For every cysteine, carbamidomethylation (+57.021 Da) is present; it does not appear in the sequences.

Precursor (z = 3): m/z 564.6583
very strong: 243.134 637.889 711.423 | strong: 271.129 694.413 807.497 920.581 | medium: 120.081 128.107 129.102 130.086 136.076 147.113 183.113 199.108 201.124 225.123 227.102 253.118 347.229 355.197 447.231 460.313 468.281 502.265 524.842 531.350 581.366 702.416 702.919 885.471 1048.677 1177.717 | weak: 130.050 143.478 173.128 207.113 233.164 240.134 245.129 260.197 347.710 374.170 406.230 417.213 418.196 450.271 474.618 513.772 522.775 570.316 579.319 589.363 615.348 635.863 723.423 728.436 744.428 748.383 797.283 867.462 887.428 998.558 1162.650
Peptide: [+42.0106]-DIFPEKLIYALSIK
Probability correct: 0.80
Ion assignments: F immonium (120.081) | y1-H2O+ (129.102) | a1+ (130.050) | y1-NH3+ (130.086) | Y immonium (136.076) | y1+ (147.113) | internal LS-CO (173.128) | internal LS-H2O (183.113) | internal PE-CO (199.108) | internal LS (201.124) | internal PE (227.102) | a2+ (243.134) | internal FP (245.129) | b2-H2O+ (253.118) | y2+ (260.197) | b2+ (271.129) | y3+ (347.229) | y6++ (347.710) | internal PEK (355.197) | internal FPE (374.170) | b3+ (418.196) | y4+ (460.313) | internal PEKL (468.281) | y12+++ (474.618) | internal FPEK (502.265) | y9++ (524.842) | y5+ (531.350) | internal PEKLI (581.366) | y10++ (589.363) | y11++ (637.889) | y6+ (694.413) | y12-H2O++ (702.416) | y12-H2O++ 13C (702.919) | y12++ (711.423) | internal PEKLIY (744.428) | y7+ (807.497) | b7-H2O+ (867.462) | b7+ (885.471) | y8+ (920.581) | b8+ (998.558) | y9+ (1048.677) | y10+ (1177.717)

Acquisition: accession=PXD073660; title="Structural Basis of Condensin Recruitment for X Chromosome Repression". Species of origin: Caenorhabditis elegans. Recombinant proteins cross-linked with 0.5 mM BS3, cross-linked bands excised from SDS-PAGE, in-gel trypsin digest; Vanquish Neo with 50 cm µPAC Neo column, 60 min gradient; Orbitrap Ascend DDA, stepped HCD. Experimental condition: treatment: BS3 cross-linking; dose: 0.5 mM BS3; extract: in-gel trypsin digest of cross-linked bands. The digestion used trypsin. The mass spectrometer used for acquisition was Orbitrap Ascend.